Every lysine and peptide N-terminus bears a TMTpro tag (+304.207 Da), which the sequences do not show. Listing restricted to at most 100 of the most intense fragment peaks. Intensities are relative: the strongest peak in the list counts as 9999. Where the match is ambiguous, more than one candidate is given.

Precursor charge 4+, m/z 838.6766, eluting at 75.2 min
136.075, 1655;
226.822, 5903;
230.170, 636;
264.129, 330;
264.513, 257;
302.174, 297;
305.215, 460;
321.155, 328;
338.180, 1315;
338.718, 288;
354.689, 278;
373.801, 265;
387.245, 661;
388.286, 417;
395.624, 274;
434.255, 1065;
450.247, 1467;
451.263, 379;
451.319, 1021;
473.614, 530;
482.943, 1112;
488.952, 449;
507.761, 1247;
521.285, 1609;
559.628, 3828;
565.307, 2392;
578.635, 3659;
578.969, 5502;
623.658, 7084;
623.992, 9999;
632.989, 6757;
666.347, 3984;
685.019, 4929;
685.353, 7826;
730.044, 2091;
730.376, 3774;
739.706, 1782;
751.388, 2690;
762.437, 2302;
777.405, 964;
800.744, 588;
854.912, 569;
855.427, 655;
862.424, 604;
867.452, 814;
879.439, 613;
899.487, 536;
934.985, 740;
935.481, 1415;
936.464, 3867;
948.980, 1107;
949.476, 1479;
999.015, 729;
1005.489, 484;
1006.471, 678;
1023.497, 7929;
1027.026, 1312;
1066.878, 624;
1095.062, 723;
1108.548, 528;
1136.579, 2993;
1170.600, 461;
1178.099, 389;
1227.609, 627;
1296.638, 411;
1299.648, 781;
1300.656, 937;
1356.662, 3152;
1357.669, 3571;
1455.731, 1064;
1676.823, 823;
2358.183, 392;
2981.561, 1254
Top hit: ENTLHDKDDGYVGYLSGQWNIYR
Confidence in the match: almost certain
Lower-ranked matches: none in contention
PTMs: only the fixed ones | Elemental formula: C138[13C]14H225N35[15N]4O46 | Theoretical neutral mass: 3350.6817 Da | Share of listed intensity explained: 62% | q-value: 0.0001 | From protein: HAS ABC exporter outer membrane component (has, Q6MKZ8) | Residues: 69-91 | Organism: Bdellovibrio bacteriovorus | Observed mass: 3350.677 Da | Stretches of unproven order: N2-L4, Y22-R23
Peak labels: 136.075 (Imm-Y); 305.215 (intact tag); 321.155 (y2-NH3); 338.180 (y2); 434.255 (b1); 450.247 (b5^2); 451.263 (y3); 482.943 (b7^3); 507.761 (b6^2); 521.285 (b8^3); 559.628 (b9^3); 565.307 (y4); 578.635 (b10^3); 578.969 (b10^3 13C); 632.989 (b11^3); 685.019 (b13^3); 685.353 (b13^3 13C); 751.388 (y5); 762.437 (b4); 862.424 (y6-NH3); 867.452 (b10^2); 879.439 (y6); 899.487 (b5); 936.464 (y7); 948.980 (b11^2); 949.476 (b11^2 13C); 1005.489 (y8-H2O); 1006.471 (y8-NH3); 1023.497 (y8); 1027.026 (b13^2); 1108.548 (b14^2); 1136.579 (y9); 1299.648 (y10); 1300.656 (y10 13C); 1356.662 (y11); 1357.669 (y11 13C); 1455.731 (y12)

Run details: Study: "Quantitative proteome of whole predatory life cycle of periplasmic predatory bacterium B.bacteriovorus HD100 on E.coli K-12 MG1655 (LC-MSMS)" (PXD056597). The sample analysed here came from Bdellovibrio bacteriovorus HD100. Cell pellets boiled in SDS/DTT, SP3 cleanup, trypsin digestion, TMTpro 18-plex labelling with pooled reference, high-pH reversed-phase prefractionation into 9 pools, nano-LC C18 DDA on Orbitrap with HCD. Experimental condition: strain: HD100 and K-12 MG1655; material: cell pellet; genotype: wild type; medium: Ca/HEPES buffer. Digestion of the proteins employed trypsin. Instrument used: Orbitrap Fusion Lumos.